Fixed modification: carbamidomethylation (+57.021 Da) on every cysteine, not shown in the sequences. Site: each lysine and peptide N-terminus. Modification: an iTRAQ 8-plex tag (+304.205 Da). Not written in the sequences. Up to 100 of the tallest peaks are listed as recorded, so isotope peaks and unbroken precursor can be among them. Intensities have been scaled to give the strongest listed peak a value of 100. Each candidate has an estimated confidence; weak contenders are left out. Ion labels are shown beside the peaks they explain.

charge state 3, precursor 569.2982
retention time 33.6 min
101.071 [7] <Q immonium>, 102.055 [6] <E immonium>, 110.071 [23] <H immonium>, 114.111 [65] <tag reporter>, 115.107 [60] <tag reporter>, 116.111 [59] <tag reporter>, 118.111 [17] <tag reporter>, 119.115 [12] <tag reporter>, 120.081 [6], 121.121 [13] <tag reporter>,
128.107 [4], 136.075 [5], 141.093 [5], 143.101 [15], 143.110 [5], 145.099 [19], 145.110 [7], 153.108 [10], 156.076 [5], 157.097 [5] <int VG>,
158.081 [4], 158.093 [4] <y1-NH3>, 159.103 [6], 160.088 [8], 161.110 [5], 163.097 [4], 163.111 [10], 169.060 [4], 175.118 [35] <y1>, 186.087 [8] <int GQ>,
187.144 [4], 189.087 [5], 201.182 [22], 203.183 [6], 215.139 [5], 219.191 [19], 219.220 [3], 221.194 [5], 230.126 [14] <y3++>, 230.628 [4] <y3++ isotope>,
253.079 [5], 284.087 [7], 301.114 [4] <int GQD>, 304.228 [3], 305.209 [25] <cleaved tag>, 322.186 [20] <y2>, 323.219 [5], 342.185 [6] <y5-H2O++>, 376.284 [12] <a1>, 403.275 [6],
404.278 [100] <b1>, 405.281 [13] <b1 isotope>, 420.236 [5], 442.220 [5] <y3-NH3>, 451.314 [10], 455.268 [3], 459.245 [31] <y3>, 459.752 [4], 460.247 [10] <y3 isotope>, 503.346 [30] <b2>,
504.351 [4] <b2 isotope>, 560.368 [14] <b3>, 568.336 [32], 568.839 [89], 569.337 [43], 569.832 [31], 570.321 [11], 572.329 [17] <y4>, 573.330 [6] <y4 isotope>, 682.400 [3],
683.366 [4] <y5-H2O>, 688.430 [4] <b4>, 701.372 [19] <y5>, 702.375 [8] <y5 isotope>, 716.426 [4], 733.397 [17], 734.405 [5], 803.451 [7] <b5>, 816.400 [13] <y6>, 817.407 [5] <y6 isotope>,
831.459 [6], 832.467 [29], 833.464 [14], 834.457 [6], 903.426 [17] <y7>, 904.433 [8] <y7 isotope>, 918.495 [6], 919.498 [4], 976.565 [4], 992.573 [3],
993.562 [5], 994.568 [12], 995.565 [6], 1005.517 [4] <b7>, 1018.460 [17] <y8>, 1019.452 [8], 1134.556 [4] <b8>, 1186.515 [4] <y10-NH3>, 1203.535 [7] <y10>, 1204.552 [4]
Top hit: VVGQDSN(+0.98)EIHFR
Reliability: 99%
Also possible: nothing close
PTMs: deamidation on N7 | Mass error: -0.6 ppm | Matched intensity: 56% | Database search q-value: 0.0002 | Precursor neutral mass: 1704.873 Da | Order taken from the database: none

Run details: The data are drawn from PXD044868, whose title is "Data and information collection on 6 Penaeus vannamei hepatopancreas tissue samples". The sample was obtained from Penaeus vannamei. Conditions of this sample: material: hepatopancreas; treatment: white spot syndrome virus infection; time: 12 h post infection. The digest was prepared with trypsin. Which instrument? Q Exactive HF.